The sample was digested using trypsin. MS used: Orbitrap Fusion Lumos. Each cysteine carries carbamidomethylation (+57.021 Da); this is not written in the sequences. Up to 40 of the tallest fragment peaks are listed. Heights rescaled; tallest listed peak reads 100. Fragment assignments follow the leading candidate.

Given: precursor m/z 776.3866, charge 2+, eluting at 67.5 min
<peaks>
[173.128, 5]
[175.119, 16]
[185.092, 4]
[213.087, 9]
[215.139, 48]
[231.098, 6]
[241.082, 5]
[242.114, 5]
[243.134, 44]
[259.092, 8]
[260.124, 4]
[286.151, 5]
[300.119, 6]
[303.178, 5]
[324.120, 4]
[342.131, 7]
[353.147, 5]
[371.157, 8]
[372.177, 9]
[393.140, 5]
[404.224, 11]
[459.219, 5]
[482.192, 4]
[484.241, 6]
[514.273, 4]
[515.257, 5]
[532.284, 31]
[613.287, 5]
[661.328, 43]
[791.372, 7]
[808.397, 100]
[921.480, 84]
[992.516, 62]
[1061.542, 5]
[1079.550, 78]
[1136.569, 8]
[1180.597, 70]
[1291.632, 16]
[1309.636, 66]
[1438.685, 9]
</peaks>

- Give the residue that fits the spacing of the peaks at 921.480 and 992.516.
  A difference of 71.036 is observed; it matches alanine (A), residue mass 71.037.

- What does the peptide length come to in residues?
  The peptide has 13 residues.

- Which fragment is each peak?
  175.119 is y1, 213.087 is internal-ET-H2O, 215.139 is a2, 231.098 is internal-ET, 241.082 is internal-EE-H2O, 242.114 is internal-TSA-H2O, 243.134 is b2, 259.092 is internal-EE, 260.124 is internal-TSA, 286.151 is y2-NH3, 303.178 is y2, 372.177 is b3, 404.224 is y3, 514.273 is y4-H2O, 515.257 is y4-NH3, 532.284 is y4, 613.287 is b6-H2O, 661.328 is y5, 791.372 is y6-NH3, 808.397 is y6, 921.480 is y7, 992.516 is y8, 1061.542 is y9-H2O, 1079.550 is y9, 1180.597 is y10, 1291.632 is y11-H2O, 1309.636 is y11, 1438.685 is y12

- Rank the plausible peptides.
  LEETSALFEQTQR
Posterior probability: 0.99

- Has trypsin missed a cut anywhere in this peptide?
  No site was missed.

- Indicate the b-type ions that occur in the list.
  b2 and b3.

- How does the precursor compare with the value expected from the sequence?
  Referenced to the computed m/z of 776.3861, the error is +0.6 ppm.

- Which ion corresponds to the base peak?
  mz=808.397; ion=y6; description=the last 6 residues (FEQTQR), charge 1+